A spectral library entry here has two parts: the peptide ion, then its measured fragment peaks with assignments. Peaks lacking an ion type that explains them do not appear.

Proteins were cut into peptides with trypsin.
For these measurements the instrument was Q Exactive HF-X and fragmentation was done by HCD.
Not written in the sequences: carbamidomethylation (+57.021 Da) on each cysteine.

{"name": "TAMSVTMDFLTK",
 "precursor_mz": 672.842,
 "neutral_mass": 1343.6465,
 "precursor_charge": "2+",
 "data": {"104.055": [488, "imm. M"], "120.083": [999, "imm. F"], "129.104": [288, "y1-H2O"], "130.088": [113, "y1-NH3"], "145.099": [583, "a2"], "147.115": [263, "y1"], "173.095": [739, "b2"], "173.131": [122, "VT-CO internal"], "191.088": [85, "MS-CO internal"], "201.126": [128, "VT internal"], "219.083": [161, "MS internal"], "248.164": [119, "y2"], "304.137": [111, "b3"], "361.250": [99, "y3"], "373.159": [168, "b4-H2O"], "391.170": [70, "b4"], "508.320": [164, "y4"], "623.348": [103, "y5"], "754.396": [186, "y6"], "855.440": [614, "y7"], "954.514": [297, "y8"], "1041.542": [505, "y9"], "1172.588": [247, "y10"]}}
ID confidence: very strong